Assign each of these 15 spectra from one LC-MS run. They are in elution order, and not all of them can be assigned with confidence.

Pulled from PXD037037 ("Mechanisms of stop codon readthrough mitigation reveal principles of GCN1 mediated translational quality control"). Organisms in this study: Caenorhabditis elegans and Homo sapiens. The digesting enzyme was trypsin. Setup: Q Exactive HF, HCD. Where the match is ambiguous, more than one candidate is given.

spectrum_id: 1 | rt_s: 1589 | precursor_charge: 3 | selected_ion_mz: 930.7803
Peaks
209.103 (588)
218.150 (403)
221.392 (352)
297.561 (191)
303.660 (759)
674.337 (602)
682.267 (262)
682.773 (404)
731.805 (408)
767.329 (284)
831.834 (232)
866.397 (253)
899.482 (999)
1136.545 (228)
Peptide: HAATHGPADC[+57.0215]SEEVAEVKPKPETEAK isolated at M+2 0.90
Elemental formula: C117H186N34O43S; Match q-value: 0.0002
Marked peaks:
- 218.150: y2
- 674.337: y6
- 899.482: y8
- 209.103: b2
- 682.267: b13 2+
- 731.805: b14 2+
- 767.329: b15 2+
- 682.773: b13 2+ isotope

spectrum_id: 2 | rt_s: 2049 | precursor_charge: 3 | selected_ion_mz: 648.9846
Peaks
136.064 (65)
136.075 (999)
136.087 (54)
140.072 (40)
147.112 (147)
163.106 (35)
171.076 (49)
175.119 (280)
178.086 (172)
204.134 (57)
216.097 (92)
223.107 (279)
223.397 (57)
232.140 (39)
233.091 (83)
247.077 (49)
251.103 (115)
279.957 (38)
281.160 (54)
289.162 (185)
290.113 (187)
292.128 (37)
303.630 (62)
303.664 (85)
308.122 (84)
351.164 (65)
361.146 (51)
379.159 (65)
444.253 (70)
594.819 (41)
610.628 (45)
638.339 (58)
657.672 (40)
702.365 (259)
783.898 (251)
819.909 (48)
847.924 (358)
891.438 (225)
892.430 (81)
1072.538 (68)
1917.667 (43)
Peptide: YSGAYGASVSDEELK[+57.0215]RR 0.70; alternatively other 0.30
Marked peaks:
- 175.119: y1
- 444.253: y6 2+
- 594.819: y9 2+
- 638.339: y10 2+
- 702.365: y12 2+
- 783.898: y13 2+
- 847.924: y15 2+
- 891.438: y16 2+
- 251.103: b2
- 308.122: b3
- 379.159: b4
- 1072.538: y8-NH3
- 233.091: b2-H2O
- 290.113: b3-H2O
- 361.146: b4-H2O
- 223.107: a2
- 351.164: a4
- 216.097: internal SGA
- 292.128: internal GAY
- 136.075: imm Y

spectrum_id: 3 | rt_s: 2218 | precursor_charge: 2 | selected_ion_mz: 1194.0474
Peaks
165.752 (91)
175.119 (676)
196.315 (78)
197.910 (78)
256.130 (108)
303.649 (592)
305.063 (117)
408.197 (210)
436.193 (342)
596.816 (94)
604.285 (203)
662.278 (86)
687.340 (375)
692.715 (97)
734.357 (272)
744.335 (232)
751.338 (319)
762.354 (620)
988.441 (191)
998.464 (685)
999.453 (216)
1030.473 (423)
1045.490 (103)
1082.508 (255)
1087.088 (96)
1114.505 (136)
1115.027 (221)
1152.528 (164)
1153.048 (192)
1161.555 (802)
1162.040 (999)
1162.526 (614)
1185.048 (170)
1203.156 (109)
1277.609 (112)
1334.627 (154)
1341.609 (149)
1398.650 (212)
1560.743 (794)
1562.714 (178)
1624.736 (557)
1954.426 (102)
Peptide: ASPAPGSGHPEGPGAHLDM[+15.9949]NSLDR isolated at M+1 0.90
Elemental formula: C98H152N32O36S; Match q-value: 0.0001
Marked peaks:
- 175.119: y1
- 751.338: y6
- 1341.609: y12
- 1398.650: y13
- 1624.736: y15
- 1030.473: y20 2+
- 1114.505: y22 2+
- 256.130: b3
- 762.354: b9
- 988.441: b11
- 1045.490: b12
- 687.340: y6-CH4SO
- 1560.743: y15-CH4SO
- 998.464: y20-CH4SO 2+
- 1082.508: y22-CH4SO 2+
- 744.335: b9-H2O
- 734.357: a9
- 1185.048: prec-NH3 2+
- 436.193: internal PGSGH

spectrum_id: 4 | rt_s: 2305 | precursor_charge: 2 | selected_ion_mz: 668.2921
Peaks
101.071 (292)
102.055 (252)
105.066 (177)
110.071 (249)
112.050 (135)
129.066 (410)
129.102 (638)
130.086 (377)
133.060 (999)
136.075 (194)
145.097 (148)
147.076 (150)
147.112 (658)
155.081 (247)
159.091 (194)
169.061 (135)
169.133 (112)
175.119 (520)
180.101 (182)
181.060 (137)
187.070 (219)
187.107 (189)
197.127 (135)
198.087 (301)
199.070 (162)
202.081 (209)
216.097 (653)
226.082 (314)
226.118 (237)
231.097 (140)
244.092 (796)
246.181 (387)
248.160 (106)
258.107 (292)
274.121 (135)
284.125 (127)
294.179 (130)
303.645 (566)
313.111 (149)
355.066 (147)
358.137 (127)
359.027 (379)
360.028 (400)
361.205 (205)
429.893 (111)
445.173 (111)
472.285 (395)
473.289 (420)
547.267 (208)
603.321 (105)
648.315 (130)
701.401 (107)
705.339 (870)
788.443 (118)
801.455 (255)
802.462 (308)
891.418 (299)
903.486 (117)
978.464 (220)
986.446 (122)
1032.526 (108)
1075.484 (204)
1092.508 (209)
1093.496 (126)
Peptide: N[+0.9840]QNSWGTGEDVK 0.60; alternatively NQ[+0.9840]NSWGTGEDVK 0.35
The site of the modification is ambiguous.
Marked peaks (best match):
- 147.112: y1
- 246.181: y2
- 361.205: y3
- 547.267: y5
- 648.315: y6
- 705.339: y7
- 891.418: y8
- 978.464: y9
- 1092.508: y10
- 244.092: b2
- 358.137: b3
- 445.173: b4
- 129.102: y1-H2O
- 130.086: y1-NH3
- 1075.484: y10-NH3
- 226.082: b2-H2O
- 216.097: a2
- 101.071: imm Q
- 102.055: imm E
- 159.091: imm W

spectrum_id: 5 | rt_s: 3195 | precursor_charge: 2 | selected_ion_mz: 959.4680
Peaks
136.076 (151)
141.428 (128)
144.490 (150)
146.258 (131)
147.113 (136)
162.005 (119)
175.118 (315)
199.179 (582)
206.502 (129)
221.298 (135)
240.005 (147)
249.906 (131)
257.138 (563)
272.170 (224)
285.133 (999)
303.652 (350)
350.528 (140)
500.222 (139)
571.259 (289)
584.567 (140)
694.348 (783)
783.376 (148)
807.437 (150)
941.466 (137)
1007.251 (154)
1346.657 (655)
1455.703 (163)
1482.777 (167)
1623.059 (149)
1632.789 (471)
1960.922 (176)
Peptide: HFSQAPC[+57.0215]SLSTSPLQTR isolated at M+1 0.90
Elemental formula: C81H129N25O27S; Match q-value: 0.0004
Marked peaks:
- 175.118: y1
- 1346.657: y12
- 1632.789: y15
- 285.133: b2
- 500.222: b4
- 571.259: b5
- 257.138: a2

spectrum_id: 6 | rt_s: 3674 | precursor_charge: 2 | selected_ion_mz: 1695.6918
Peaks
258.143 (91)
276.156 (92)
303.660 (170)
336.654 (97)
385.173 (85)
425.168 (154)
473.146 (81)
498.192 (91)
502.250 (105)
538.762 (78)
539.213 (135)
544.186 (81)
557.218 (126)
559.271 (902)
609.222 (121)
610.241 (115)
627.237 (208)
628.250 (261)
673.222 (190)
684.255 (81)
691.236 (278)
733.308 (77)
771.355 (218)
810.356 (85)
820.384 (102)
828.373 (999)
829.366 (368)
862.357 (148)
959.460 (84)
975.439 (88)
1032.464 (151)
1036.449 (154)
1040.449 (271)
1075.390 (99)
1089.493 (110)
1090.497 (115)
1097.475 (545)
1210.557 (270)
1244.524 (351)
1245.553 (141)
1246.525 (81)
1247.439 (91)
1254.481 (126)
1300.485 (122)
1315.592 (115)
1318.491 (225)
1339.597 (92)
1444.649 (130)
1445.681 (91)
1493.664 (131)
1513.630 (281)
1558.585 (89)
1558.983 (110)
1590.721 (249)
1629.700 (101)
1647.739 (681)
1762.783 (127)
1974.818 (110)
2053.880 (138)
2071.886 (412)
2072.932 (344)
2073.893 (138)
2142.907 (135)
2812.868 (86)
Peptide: GGGGDM[+15.9949]AEPSEAGDAPPDDGPPGELGPDGPDGPEEK isolated at M+1 0.99
Elemental formula: C138H205N37O61S; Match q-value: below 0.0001
Marked peaks:
- 276.156: y2
- 502.250: y4
- 559.271: y5
- 771.355: y7
- 828.373: y8
- 1040.449: y10
- 1097.475: y11
- 1210.557: y12
- 1339.597: y13
- 1493.664: y15
- 1590.721: y16
- 1647.739: y17
- 1762.783: y18
- 1974.818: y20
- 2071.886: y21
- 1036.449: y21 2+
- 2142.907: y22
- 691.236: b8
- 1075.390: b12
- 1247.439: b14
- 1318.491: b15
- 258.143: y2-H2O
- 810.356: y8-H2O
- 2053.880: y21-H2O
- 473.146: b6-H2O
- 498.192: b7-CH4SO
- 544.186: b7-H2O
- 627.237: b8-CH4SO
- 673.222: b8-H2O
- 1254.481: b15-CH4SO
- 1300.485: b15-H2O
- 385.173: internal AEPS
- 425.168: internal PPDD
- 557.218: internal PSEAGD

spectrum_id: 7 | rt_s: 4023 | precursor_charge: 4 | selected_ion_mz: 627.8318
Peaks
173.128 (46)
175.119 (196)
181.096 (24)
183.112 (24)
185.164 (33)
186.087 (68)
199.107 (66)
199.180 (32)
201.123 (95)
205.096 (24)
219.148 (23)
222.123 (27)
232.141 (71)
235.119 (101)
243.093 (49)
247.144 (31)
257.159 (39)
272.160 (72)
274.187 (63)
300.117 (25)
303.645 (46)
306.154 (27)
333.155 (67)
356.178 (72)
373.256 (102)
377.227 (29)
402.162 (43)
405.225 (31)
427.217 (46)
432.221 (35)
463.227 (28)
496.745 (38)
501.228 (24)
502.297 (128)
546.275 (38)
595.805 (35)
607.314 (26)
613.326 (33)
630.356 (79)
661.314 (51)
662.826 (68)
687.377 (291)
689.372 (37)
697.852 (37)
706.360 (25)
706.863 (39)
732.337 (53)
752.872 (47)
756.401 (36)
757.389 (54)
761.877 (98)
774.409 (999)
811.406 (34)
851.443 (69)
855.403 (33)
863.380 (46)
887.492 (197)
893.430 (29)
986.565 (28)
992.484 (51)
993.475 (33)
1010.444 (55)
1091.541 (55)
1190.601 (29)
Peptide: PTPHLDGHHVVFGQVISGQEVVR 0.99
Elemental formula: C112H174N34O32; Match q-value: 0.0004
Marked peaks:
- 175.119: y1
- 274.187: y2
- 373.256: y3
- 502.297: y4
- 630.356: y5
- 687.377: y6
- 774.409: y7
- 887.492: y8
- 986.565: y9
- 199.107: b2
- 855.403: b8
- 496.745: b9 2+
- 1091.541: b10
- 546.275: b10 2+
- 1190.601: b11
- 595.805: b11 2+
- 697.852: b13 2+
- 761.877: b14 2+
- 811.406: b15 2+
- 257.159: y2-NH3
- 613.326: y5-NH3
- 756.401: y7-H2O
- 757.389: y7-NH3
- 181.096: b2-H2O
- 752.872: b14-H2O 2+
- 173.128: internal IS-CO
- 183.112: internal IS-H2O
- 186.087: internal GQ
- 201.123: internal IS
- 205.096: internal FG
- 219.148: internal VF-CO
- 235.119: internal PH
- 247.144: internal VF
- 333.155: internal FGQ
- 402.162: internal SGQE
- 432.221: internal VFGQ
- 463.227: internal PHLD

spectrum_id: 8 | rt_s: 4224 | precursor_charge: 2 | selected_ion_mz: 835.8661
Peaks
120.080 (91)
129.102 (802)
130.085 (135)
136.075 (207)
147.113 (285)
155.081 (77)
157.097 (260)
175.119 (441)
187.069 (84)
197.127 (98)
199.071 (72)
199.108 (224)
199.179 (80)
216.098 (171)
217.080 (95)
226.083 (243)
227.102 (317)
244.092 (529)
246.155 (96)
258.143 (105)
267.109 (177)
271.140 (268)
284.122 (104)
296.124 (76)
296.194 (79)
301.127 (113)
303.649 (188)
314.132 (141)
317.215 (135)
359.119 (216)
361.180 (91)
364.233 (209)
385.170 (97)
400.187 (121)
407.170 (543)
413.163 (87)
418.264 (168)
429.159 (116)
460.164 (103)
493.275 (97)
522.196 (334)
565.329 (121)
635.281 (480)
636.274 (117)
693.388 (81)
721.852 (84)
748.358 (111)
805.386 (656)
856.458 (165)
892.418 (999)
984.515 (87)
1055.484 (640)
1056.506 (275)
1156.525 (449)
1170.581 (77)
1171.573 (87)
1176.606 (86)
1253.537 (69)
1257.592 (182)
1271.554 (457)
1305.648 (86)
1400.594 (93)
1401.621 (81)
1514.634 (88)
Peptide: no confident match

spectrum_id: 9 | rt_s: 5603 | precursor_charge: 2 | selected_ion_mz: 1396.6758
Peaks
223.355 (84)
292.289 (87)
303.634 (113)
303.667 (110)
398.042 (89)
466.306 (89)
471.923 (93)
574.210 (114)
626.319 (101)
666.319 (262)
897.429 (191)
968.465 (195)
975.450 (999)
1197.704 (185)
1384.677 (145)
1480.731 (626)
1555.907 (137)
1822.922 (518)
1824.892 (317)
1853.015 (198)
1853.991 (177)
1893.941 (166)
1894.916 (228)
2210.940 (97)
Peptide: AGSNEDPILAPSGTPPPTIPPDETFGGR isolated at M+2 0.60; alternatively other 0.40
Marked peaks:
- 666.319: y6
- 975.450: y9
- 1480.731: y14
- 1893.941: y19
- 574.210: b6
- 897.429: b9
- 968.465: b10

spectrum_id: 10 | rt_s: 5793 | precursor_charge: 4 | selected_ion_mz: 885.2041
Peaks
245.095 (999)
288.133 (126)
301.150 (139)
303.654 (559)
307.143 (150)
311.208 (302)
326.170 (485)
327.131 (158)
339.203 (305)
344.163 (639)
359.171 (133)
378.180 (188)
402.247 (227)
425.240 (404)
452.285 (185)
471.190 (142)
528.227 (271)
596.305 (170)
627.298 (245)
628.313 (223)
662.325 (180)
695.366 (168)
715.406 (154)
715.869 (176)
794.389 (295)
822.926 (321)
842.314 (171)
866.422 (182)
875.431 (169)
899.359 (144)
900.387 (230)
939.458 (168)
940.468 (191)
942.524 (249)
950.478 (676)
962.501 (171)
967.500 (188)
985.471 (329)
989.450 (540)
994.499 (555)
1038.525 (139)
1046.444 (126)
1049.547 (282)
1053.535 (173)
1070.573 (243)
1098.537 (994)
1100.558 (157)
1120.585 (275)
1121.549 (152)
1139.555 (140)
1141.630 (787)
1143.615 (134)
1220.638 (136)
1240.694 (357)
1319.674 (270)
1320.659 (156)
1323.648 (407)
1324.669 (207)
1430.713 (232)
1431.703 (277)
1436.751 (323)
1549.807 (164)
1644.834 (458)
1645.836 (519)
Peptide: MPYLSHQQLPAGILPM[+15.9949]VPEVAQAVGVSQGHHTK isolated at M+1 0.85; alternatively other 0.15
Elemental formula: C157H250N44O45S2
Marked peaks:
- 794.389: y7
- 950.478: y9
- 1049.547: y10
- 1120.585: y11
- 1319.674: y13
- 1644.834: y16
- 822.926: y16 2+
- 994.499: y19 2+
- 1098.537: b9
- 1323.648: b12
- 662.325: b12 2+
- 1436.751: b13
- 1549.807: b14
- 875.431: y8-H2O
- 962.501: y19-CH4SO 2+
- 1645.836: y31-H2O 2+
- 1100.558: b20-H2O 2+
- 326.170: internal VPE
- 339.203: internal QLP
- 344.163: internal PM[+15.9949]V
- 425.240: internal VPEV
- 452.285: internal PAGIL
- 596.305: internal PEVAQA

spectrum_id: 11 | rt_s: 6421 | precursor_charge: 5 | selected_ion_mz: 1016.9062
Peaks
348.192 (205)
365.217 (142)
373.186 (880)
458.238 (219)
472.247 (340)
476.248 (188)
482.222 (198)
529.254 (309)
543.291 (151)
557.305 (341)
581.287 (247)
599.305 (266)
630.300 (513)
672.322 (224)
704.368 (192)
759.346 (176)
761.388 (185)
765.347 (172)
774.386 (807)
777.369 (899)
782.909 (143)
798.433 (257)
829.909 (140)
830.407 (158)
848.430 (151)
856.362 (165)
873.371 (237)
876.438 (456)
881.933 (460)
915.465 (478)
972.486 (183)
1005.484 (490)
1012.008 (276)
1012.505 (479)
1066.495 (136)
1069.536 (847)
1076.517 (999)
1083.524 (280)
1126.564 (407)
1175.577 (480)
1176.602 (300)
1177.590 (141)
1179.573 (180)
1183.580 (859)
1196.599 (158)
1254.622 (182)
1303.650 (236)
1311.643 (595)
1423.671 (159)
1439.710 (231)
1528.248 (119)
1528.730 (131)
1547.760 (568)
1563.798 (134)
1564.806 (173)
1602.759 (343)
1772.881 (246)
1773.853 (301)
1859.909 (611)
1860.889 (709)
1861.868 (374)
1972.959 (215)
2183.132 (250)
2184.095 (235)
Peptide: KHDQETLLFPAVNHFYQMTRNTYFIYLSFIC[+57.0215]FFC[+57.0215]LTFTHK isolated at M+2 0.40; alternatively other 0.60
Marked peaks:
- 1254.622: y19 2+
- 1311.643: y20 2+
- 1859.909: b30 2+
- 1183.580: y9-NH3
- 1602.759: y12-H2O

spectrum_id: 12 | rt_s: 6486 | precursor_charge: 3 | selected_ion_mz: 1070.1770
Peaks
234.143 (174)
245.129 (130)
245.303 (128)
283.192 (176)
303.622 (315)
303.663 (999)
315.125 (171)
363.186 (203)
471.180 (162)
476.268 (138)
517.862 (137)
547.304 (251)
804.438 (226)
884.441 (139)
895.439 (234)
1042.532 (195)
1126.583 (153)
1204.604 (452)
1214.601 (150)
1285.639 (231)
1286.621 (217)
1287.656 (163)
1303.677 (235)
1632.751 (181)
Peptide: HILSSVEEFTAAQDSSAMVGEDVGSLALESK isolated at M+1 0.60; alternatively HILSSVEEFTAAQ[+0.9840]DSSAMVGEDVGSLALESK 0.30
A deamidated peptide is hard to tell from a heavier isotope of the unmodified one.
Marked peaks (best match):
- 234.143: y2
- 363.186: y3
- 476.268: y4
- 547.304: y5
- 804.438: y8
- 1204.604: y12
- 1303.677: y13
- 895.439: b8
- 1042.532: b9
- 1214.601: b11
- 1285.639: b12

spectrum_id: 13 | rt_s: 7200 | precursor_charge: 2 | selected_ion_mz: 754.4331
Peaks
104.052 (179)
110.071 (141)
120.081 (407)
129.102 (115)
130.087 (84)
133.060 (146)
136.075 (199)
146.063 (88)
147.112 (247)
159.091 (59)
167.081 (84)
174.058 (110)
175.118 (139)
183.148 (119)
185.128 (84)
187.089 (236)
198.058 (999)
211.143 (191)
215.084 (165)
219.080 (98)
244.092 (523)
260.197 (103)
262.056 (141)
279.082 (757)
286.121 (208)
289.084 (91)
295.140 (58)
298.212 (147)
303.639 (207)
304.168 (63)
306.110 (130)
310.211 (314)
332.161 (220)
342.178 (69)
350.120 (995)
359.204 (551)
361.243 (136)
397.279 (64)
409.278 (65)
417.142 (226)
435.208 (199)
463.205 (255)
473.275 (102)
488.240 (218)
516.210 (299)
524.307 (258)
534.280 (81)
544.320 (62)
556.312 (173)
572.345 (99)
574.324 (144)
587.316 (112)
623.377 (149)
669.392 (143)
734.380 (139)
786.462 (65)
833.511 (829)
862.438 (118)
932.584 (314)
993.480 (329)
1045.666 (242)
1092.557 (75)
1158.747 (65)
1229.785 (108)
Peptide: MM[+15.9949]ALLVPLVYTIK 0.80; alternatively M[+15.9949]MALLVPLVYTIK 0.20
The site of the modification is ambiguous.
Marked peaks (best match):
- 147.112: y1
- 260.197: y2
- 361.243: y3
- 524.307: y4
- 623.377: y5
- 833.511: y7
- 932.584: y8
- 1045.666: y9
- 1158.747: y10
- 1229.785: y11
- 279.082: b2
- 350.120: b3
- 463.205: b4
- 129.102: y1-H2O
- 130.087: y1-NH3
- 215.084: b2-CH4SO
- 286.121: b3-CH4SO
- 435.208: a4
- 298.212: internal ALL
- 310.211: internal LVP
- 332.161: internal M[+15.9949]AL
- 397.279: internal ALLV
- 409.278: internal VPLV
- 473.275: internal PLVY
- 574.324: internal PLVYT
- 104.052: imm M
- 136.075: imm Y

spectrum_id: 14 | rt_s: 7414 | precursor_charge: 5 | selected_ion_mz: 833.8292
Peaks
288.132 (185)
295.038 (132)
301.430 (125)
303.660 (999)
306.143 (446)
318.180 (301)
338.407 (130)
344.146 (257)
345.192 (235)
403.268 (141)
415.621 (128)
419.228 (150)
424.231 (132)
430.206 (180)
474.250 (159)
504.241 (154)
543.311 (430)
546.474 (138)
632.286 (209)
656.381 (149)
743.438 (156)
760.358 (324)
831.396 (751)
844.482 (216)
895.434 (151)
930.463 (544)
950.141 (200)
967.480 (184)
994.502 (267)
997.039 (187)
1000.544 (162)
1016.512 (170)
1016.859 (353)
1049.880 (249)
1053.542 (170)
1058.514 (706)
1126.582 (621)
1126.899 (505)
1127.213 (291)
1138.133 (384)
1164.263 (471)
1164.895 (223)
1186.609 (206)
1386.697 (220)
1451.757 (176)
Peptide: AATFGLILDDVSLTHLTFGKEFTEAVEAKQVAQQEAER isolated at M+2 0.60; alternatively other 0.40
Marked peaks:
- 504.241: y4
- 760.358: y6
- 831.396: y7
- 930.463: y8
- 1058.514: y9
- 1186.609: y10
- 1386.697: y12
- 967.480: y17 2+
- 1016.512: y27 3+
- 430.206: b5-H2O
- 656.381: b7-H2O
- 288.132: internal TFG-H2O
- 306.143: internal TFG
- 318.180: internal FGL
- 344.146: internal LDD
- 419.228: internal TFGL

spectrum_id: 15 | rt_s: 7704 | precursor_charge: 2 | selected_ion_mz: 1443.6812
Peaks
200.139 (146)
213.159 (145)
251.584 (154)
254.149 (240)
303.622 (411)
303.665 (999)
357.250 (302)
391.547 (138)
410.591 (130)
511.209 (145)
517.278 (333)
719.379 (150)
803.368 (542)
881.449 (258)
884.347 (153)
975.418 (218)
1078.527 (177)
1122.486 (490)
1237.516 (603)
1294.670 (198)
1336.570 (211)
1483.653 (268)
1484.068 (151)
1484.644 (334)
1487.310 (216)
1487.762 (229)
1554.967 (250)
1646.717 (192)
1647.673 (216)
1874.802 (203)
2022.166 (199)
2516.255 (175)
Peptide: VLGTLENGNLDLYFVDFGDNGDC[+57.0215]PLK isolated at M+1 0.45; alternatively VLGTLEN[+0.9840]GNLDLYFVDFGDNGDC[+57.0215]PLK 0.40; alternatively VLGTLENGN[+0.9840]LDLYFVDFGDNGDC[+57.0215]PLK 0.05
A deamidated peptide is hard to tell from a heavier isotope of the unmodified one.
Marked peaks (best match):
- 357.250: y3
- 517.278: y4
- 803.368: y7
- 975.418: y9
- 1122.486: y10
- 1237.516: y11
- 1336.570: y12
- 1483.653: y13
- 1646.717: y14
- 1874.802: y16
- 213.159: b2
- 881.449: b9-NH3
- 1484.644: y13 isotope